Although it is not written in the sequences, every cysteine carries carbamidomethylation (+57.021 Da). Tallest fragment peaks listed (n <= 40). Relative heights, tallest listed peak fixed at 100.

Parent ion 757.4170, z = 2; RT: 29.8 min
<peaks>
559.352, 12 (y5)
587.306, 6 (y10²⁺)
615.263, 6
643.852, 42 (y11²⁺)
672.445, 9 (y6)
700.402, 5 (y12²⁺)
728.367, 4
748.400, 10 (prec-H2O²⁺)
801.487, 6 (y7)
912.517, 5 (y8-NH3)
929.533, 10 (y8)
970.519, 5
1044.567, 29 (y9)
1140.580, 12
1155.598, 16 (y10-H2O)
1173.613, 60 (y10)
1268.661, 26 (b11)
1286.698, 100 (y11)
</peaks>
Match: NILEDQELKNAVK, probability 0.99
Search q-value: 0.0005
Observed mass: 1512.819 Da

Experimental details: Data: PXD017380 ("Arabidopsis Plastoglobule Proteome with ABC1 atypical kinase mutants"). organism=Arabidopsis thaliana. Experimental condition: strain: Col-0; time: 2.5 weeks growth; medium: soil, 16 hour photoperiod. For digestion, trypsin was used. For these measurements the instrument was Q Exactive.